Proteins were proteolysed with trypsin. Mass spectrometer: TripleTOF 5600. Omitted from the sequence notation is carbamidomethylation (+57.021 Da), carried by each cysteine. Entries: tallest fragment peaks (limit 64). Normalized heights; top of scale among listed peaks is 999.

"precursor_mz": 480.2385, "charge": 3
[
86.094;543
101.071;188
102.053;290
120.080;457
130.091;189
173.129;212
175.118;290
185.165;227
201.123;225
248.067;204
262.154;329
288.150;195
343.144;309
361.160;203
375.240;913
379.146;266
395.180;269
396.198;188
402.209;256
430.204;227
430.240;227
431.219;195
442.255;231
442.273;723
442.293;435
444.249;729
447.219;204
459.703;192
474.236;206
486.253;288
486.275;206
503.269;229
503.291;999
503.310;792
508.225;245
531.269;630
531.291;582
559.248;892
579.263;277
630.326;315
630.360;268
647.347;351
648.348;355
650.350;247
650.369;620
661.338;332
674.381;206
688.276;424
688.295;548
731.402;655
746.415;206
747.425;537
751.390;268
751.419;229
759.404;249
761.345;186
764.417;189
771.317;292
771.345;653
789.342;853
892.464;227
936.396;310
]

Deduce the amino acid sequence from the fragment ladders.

Precursor record: m/z 480.2385 | charge 3+ | neutral mass 1437.694 Da.

y series, reading in from the C-terminus, initial value water plus a proton (19.018):
y1 175.118: +156.100 = R
y2 262.154: +87.036 = S
y3 375.240: +113.086 = L/I
y4 503.291: +128.051 = Q
y5 650.369: +147.078 = F
y6 751.419: +101.050 = T
Last y ion to whole peptide (MH+): 687.28 = a stretch that the mass alone does not identify

b ions, from the N-terminus, starting at a proton (1.007):
b ion 430.204: +429.197 = a stretch that the mass alone does not identify
b ion 559.248: +129.044 = E
b ion 688.295: +129.047 = E
b ion 789.342: +101.047 = T
b ion 936.396: +147.054 = F

What the steps support is [429.197]EETFQLSR; they leave the rest open. Mass does not tell L from I, so L stands for either.

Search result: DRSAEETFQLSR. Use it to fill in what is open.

429.197: DRSA, 429.197 by calculation
Total: 1437.685 Da calculated, 1437.694 Da from the precursor.

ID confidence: 0.99
Fragment matches: 503.29 is y4, 375.24 is y3, 559.25 is b5, 789.34 is b7, 650.37 is y5, 688.30 is b6, 86.09 is immonium L/I, 120.08 is immonium F, 262.15 is y2, 936.40 is b8, 771.32 is b7-H2O, 175.12 is y1, 395.18 is b7^2, 402.21 is a4, 751.42 is y6, 430.20 is b4, 474.24 is precursor-H2O^3, 486.28 is y4-NH3, 459.70 is b8-H2O^2, 101.07 is immonium Q, 761.35 is a7